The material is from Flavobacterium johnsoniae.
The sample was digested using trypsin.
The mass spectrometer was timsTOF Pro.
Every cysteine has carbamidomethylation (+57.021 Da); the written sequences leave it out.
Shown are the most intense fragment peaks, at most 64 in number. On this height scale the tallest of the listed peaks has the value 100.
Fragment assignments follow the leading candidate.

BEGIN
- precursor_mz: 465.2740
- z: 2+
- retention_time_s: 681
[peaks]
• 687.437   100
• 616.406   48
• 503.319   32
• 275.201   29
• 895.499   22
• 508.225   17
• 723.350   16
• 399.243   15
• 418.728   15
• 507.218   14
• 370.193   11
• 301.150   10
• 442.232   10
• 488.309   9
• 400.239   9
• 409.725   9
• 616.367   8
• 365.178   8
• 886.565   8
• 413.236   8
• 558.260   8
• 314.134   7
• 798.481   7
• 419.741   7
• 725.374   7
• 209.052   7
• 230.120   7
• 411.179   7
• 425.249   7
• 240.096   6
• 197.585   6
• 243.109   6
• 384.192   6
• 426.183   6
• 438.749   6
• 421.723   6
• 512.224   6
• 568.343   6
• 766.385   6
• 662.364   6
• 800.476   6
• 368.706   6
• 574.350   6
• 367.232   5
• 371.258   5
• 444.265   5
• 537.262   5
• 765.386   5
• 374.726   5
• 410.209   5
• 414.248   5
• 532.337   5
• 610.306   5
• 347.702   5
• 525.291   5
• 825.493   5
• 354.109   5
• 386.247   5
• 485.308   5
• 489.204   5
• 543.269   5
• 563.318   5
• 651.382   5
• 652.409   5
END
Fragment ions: 503.32 -> y(4); 616.41 -> y(5) +I; 687.44 -> y(6) +A; 243.11 -> b(2) +NQ; 371.26 -> y(3)-NH3; 485.31 -> y(4)-H2O; 798.48 -> y(7)-NH3; 399.24 -> y(7)-H2O^2; 410.21 -> b(4)-NH3; 413.24 -> AIDI internal
Call: NQAIDIKK (confidence 0.30); anything else (confidence 0.70)